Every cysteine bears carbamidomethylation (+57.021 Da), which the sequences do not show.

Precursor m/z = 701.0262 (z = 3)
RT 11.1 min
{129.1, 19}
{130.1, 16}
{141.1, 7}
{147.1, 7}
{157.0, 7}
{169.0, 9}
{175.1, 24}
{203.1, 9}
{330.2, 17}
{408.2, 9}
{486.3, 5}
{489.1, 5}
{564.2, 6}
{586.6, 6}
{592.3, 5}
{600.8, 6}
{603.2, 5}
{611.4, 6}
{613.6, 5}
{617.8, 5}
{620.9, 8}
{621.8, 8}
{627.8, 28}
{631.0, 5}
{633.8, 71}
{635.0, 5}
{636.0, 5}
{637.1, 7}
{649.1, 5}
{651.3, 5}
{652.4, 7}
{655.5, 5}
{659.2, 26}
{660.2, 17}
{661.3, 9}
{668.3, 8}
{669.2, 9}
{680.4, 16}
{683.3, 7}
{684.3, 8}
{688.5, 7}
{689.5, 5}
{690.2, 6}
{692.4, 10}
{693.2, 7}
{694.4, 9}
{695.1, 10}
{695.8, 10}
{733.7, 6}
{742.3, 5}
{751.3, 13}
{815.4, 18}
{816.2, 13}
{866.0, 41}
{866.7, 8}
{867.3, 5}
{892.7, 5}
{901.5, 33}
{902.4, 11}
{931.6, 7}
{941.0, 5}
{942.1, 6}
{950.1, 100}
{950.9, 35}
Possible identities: {"TTPATQNSRPSSTIPQSTAR": "probable, 90%"}
Modifications: none; Chemical formula: C85H145N29O33; Precursor error: +0.4 ppm; Matched intensity: 45%; Backbone bonds with an ion: 8 of 19; Precursor neutral mass: 2100.057 Da
Peaks accounted for:
157.0	y1-H2O
175.1	y1
203.1	b2
330.2	y3-NH3 or y6^2
633.8	y18^3
659.2	y6
694.4	y13^2
751.3	y14^2
815.4	y15^2
866.0	y16^2
901.5	y17^2
950.1	y18^2

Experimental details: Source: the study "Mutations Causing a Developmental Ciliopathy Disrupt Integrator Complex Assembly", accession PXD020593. The study's record names Drosophila melanogaster and Homo sapiens. The study identifies INTS13 germline variants in families with an oral-facial-digital ciliopathy and tests how they affect Integrator complex assembly. These runs are affinity pull-downs from nuclear extracts of S2 cells expressing tagged wild-type INTS13, the two patient-derived INTS13 variants, or INTS15, compared with control pull-downs, to identify co-purifying Integrator subunits. Conditions of this sample: strain: S2. The sample was digested using trypsin. The mass spectrometer was Orbitrap Fusion. Expect fragment mass errors of up to 0.5 m/z.